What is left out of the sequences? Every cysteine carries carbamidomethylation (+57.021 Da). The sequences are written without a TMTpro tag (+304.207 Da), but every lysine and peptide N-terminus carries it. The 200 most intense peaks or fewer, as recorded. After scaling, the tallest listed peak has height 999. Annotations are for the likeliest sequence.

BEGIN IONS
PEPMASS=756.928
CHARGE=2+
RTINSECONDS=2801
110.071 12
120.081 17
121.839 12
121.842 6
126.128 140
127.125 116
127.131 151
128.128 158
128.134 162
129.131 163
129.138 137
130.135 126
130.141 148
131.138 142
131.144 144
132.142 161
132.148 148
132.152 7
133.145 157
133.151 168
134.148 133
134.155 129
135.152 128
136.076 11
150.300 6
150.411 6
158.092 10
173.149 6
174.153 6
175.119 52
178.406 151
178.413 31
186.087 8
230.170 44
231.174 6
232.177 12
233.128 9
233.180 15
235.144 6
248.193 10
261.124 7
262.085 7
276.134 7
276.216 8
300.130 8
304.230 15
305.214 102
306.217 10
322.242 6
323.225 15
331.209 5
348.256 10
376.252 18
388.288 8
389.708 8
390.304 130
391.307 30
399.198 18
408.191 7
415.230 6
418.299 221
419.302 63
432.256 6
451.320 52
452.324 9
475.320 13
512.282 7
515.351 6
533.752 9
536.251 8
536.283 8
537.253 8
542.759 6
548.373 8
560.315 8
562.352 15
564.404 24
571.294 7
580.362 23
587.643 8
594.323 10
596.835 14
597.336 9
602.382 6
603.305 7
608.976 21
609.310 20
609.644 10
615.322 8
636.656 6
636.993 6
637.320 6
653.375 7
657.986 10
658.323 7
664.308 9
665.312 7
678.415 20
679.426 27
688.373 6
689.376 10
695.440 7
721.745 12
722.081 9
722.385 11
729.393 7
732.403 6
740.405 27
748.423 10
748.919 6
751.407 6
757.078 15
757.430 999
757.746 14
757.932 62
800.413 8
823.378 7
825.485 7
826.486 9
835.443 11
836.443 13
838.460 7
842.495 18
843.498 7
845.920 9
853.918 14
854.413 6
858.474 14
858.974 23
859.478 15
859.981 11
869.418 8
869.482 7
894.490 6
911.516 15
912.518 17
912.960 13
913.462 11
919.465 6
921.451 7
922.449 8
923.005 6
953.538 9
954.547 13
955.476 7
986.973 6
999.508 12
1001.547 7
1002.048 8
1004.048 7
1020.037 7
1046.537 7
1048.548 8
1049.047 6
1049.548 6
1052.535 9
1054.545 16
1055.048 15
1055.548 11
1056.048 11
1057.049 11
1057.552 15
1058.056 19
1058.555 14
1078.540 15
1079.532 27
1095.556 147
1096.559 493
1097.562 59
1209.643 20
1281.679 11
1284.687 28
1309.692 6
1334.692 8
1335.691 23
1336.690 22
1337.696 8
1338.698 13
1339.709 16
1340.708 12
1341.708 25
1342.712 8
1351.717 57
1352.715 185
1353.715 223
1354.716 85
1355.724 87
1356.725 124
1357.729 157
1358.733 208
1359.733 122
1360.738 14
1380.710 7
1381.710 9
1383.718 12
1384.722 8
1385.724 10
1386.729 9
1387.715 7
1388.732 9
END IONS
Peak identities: 175.12 -> y1 +R; 331.21 -> y3 +GV; 432.26 -> y4 +T; 560.32 -> y5 +Q; 688.37 -> y6 +Q; 835.44 -> y7 +F; 1095.56 -> y9 +PY; 418.30 -> b1 +I; 515.35 -> b2 +P; 678.42 -> b3 +Y; 825.49 -> b4 +F; 953.54 -> b5 +Q; 158.09 -> y1-NH3; 415.23 -> y4-NH3; 1078.54 -> y9-NH3; 390.30 -> a1; 120.08 -> Imm-F; 136.08 -> Imm-Y; 305.21 -> cleaved tag; 126.13 -> reporter; 127.13 -> reporter; 127.13 -> reporter; 128.13 -> reporter; 128.13 -> reporter; 129.13 -> reporter; 129.14 -> reporter; 130.14 -> reporter; 130.14 -> reporter; 131.14 -> reporter; 131.14 -> reporter; 132.14 -> reporter; 132.15 -> reporter; 132.15 -> reporter; 133.15 -> reporter; 133.15 -> reporter; 134.15 -> reporter; 134.16 -> reporter; 135.15 -> reporter; 306.22 -> cleaved tag isotope; 391.31 -> a1 isotope; 419.30 -> b1 isotope
Suggested sequence: IPYFQQTGVR
Confidence in the match: probable
Modified residues: only the fixed ones
Monoisotopic mass: 1511.8421 Da
Source protein: Phosphoglucomutase-1 (PGM1, P36871)
Protein's organism: Homo sapiens
Neutral mass: 1511.841 Da

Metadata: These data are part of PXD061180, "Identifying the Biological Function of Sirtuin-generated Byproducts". The sample was taken from Homo sapiens. Sample conditions: strain: HCT116; material: cell lysate; extract: soluble fraction after 48-58 °C heat gradient; multiplexed treatments: water control, O-acetyl-ADP-ribose, ADP-ribose, nicotinamide, NAD, AMP (1 mM each). Enzyme: trypsin. Spectra were acquired by HCD fragmentation; the instrument was Orbitrap Fusion Lumos.